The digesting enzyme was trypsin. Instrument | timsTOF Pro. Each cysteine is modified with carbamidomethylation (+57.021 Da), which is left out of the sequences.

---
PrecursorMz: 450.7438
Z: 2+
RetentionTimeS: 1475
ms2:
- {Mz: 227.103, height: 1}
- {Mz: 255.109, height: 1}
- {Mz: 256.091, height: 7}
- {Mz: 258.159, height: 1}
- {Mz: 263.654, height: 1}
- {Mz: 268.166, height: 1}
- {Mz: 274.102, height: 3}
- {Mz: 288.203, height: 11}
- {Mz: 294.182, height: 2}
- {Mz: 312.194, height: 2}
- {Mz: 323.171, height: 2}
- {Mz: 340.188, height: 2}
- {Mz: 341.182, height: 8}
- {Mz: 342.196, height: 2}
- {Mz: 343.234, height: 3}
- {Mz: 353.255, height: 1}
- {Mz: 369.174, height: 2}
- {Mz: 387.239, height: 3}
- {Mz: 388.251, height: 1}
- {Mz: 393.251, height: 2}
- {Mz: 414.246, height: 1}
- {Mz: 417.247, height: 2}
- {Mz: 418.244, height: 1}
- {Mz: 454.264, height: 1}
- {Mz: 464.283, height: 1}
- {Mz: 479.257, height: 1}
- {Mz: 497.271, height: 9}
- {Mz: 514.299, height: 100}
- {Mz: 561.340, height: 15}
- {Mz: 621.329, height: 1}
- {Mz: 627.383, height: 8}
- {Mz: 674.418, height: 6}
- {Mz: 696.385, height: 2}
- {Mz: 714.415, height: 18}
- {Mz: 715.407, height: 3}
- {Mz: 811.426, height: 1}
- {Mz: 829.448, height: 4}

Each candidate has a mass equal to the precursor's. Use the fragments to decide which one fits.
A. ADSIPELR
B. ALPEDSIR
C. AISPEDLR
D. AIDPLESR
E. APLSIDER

Answer: A

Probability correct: 0.99
Fragment annotation:
* 514.299 = y4
* 714.415 = y6
* 288.203 = y2
* 497.271 = y4-NH3
* 627.383 = y5
* 256.091 = b3-H2O
* 829.448 = y7
* 274.102 = b3
* 340.188 = internal IPE
* 369.174 = b4-H2O
* 417.247 = y3
* 227.103 = internal PE
* 811.426 = y7-H2O